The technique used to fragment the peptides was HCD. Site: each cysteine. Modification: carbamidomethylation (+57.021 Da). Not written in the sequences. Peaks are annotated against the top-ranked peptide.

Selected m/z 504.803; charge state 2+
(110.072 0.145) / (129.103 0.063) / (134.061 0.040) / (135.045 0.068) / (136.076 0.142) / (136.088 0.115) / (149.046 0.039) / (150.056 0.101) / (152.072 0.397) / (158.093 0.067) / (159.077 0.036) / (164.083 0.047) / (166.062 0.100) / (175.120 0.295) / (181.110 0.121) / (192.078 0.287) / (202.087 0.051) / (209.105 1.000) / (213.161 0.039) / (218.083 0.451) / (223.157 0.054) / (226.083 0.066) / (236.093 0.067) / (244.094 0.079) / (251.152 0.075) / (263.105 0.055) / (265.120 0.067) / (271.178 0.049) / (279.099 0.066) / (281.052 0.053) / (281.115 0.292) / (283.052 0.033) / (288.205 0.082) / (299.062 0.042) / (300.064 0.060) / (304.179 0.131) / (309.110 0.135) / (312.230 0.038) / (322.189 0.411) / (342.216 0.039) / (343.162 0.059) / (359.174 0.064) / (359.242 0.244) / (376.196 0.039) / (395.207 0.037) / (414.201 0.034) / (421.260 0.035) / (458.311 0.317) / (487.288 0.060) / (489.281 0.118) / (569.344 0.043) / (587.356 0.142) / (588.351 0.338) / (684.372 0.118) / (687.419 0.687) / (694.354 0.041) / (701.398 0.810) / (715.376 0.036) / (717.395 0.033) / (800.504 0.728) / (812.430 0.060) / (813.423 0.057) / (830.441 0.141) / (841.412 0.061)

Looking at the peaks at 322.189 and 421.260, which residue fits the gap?
The distance between the peaks is 99.071, which fits the residue mass of valine (V), 99.068.

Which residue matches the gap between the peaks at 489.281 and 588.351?
Here the gap is 99.070, a match for valine (V) with its residue mass of 99.068.

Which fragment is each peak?
H immonium (110.072), y1-17 (158.093), y1 (175.120), a2 (181.110), b2 (209.105), int. LV (213.161), int. HL-28 (223.157), int. HL (251.152), b3-18 (304.179), int. LVV (312.230), b3 (322.189), y3 (376.196), b4 (421.260), y4 (489.281), y5 (588.351), y6 (687.419), y7 (800.504)

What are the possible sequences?
AHLVVINSR
Confidence in the match: confident

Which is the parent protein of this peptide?
C-type lectin domain family 10 member A (CLEC10A, Q8IUN9), residues 214 to 222.